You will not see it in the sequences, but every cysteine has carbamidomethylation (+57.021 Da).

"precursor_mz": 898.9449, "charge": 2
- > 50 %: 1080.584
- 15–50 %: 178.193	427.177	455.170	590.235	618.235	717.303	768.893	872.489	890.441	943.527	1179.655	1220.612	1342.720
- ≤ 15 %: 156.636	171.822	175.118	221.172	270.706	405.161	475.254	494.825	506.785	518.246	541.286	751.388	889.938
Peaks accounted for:
| m/z | ion |
|---|---|
| 175.118 | y1 +R |
| 475.254 | y4 +ATQ |
| 872.489 | y8 |
| 943.527 | y9 +A |
| 1080.584 | y10 +H |
| 1179.655 | y11 +V |
| 1342.720 | y12 +Y |
| 768.893 | y14++ +GH |
| 455.170 | b4 |
| 618.235 | b5 +Y |
| 717.303 | b6 +V |
| 427.177 | a4 |
| 590.235 | a5 |
| 889.938 | parent-H2O++ |
| 890.441 | parent-NH3++ |
Rank 1: MEGHYVHAGNIIATQR
Probability correct: 0.99
Modified residues: none; Molecular formula: C77H121N25O23S; Precursor error: -2.0 ppm; Explained intensity: 73%; Cleavages seen: 8 of 15; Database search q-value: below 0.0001; From protein: Large ribosomal subunit protein bL27m (MRPL27, Q9P0M9); Protein positions: 56-71; Protein's organism: Homo sapiens; Neutral mass: 1795.875 Da; Residues the ladder does not order: M1-E2, G3-H4, G9-I12, A13-Q15

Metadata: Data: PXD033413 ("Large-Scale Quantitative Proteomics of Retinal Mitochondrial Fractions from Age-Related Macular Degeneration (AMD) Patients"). The sample material stems from Homo sapiens. The sample: material: retinal pigment epithelium, organelle-enriched fraction; clinical group: no AMD (Minnesota Grading System stage 1). The proteins were cleaved with trypsin. Instrument: Orbitrap Fusion Lumos.